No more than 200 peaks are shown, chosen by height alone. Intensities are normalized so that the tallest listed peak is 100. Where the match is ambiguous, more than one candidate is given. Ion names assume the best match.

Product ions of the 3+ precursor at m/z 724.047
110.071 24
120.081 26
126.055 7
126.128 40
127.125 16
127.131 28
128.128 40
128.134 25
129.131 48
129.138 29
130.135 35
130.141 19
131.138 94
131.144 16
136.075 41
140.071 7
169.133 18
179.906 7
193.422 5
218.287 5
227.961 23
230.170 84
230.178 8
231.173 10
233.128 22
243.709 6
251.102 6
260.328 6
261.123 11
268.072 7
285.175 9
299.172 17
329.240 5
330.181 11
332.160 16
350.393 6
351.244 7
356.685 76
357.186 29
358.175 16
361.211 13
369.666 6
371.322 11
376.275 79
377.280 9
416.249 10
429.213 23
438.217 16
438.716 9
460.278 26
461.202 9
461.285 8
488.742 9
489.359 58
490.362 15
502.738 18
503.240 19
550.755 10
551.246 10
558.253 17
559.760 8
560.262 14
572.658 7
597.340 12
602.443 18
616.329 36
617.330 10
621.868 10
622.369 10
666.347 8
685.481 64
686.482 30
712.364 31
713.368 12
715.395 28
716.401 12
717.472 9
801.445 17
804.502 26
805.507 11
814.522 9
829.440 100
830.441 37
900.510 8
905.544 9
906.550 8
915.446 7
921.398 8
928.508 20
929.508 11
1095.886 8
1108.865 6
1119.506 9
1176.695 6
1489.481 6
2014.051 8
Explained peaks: H immonium at 110.07, F immonium at 120.08, reporter ion at 126.13, reporter ion at 127.13, reporter ion at 127.13, reporter ion at 128.13, reporter ion at 128.13, reporter ion at 129.13, reporter ion at 129.14, reporter ion at 130.14, reporter ion at 130.14, reporter ion at 131.14, reporter ion at 131.14, Y immonium at 136.08, tag ion at 230.17, tag ion M+1 at 231.17, b3++ at 299.17, b4++ at 356.69, b4++ M+1 at 357.19, b1 at 361.21, y1 at 376.28, y1 M+1 at 377.28, b5-H2O++ at 429.21, b5++ at 438.22, b5++ M+1 at 438.72, b2 at 460.28, b2 M+1 at 461.29, y2 at 489.36, y2 M+1 at 490.36, b6++ at 502.74, b6++ M+1 at 503.24, b7-H2O++ at 550.76, b7-NH3++ at 551.25, b7++ at 559.76, b3 at 597.34, y3 at 602.44, b4 at 712.36, b4 M+1 at 713.37, y4 at 717.47, y5 at 804.50, y5 M+1 at 805.51, y6 at 905.54, y6 M+1 at 906.55
Candidate peptides: {"(tmt)-MVHDYENFTSDLLK(tmt)": "99%"}
Matched intensity: 60%
Bond coverage: 13 of 13
Protein: Spectrin beta chain (beta-Spec, Q00963)
Taxon: Drosophila melanogaster
Precursor neutral mass: 2169.119 Da
Order not shown by the fragments: none

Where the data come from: Taxon: Drosophila melanogaster. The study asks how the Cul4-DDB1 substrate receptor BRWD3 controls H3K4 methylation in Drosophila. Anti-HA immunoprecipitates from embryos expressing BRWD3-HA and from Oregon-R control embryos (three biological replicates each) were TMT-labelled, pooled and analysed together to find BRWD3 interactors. Conditions of this sample: material: embryos; time: 18-24 h after egg laying; extract: anti-HA immunoprecipitation; mixed conditions: BRWD3-HA IP and Oregon-R control IP, 3 replicates each. The sample was digested using trypsin. Instrument: Orbitrap Fusion, HCD.